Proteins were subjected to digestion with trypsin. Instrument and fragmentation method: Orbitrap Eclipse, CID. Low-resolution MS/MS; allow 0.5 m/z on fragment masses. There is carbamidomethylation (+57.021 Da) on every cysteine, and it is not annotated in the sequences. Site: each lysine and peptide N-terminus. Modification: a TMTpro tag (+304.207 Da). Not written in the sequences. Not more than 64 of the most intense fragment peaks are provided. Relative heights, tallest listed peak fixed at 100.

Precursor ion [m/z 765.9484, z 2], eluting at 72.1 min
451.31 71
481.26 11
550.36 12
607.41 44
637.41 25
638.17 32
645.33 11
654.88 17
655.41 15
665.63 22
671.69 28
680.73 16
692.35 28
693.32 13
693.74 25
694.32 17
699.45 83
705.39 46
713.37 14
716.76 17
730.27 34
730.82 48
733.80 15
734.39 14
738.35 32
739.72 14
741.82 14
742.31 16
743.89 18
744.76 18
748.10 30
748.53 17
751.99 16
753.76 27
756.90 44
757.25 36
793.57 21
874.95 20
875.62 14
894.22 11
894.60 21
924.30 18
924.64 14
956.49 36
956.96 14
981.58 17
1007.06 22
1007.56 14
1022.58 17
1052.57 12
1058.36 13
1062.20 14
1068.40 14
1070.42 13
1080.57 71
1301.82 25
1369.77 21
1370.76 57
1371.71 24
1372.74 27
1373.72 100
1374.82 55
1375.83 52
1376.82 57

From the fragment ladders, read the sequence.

The precursor at m/z 765.9484, charge 2+, has a neutral mass of 1529.882 Da.

y series, read from the C-terminus, beginning at water plus a proton (19.018):
y1 451.31: +432.29 = K(+304.21)
y2 550.36: +99.05 = V
y3 607.41: +57.05 = G
y4 793.57: +186.16 = W
y5 894.60: +101.03 = T
y6 1022.58: +127.98 = Q
The gap from the last y ion to the whole peptide (MH+) is 508.31, which corresponds to a gap (could be F + G, or G + M(+15.99), after taking off the terminal +304.21, in either order)

b ladder from the N-terminus, baseline proton = 1.007:
b 637.41: +636.40 = a stretch that the mass alone does not identify
b 738.35: +100.94 = T
b 981.58: +243.23 = a gap (could be D + Q, or E + N, or G + W, or R + S, in either order)
b 1080.57: +98.99 = V
From the final b ion to the whole peptide (MH+ minus water): 432.31 = K(+304.21)

So far the sequence reads <gap 508.31>QTWGVK, with masses in place of the unread parts.

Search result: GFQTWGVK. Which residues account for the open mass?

[TMTpro]-GF weighs 508.297, for the gap of 508.31.
The whole peptide comes to 1529.885 Da, against 1529.882 measured.

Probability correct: 99%
Labelled peaks: 451.31 = y1, 481.26 = a2, 550.36 = y2, 607.41 = y3, 637.41 = b3, 738.35 = b4, 756.90 = p-H2O++, 793.57 = y4, 894.60 = y5, 981.58 = b6, 1022.58 = y6, 1052.57 = a7, 1080.57 = b7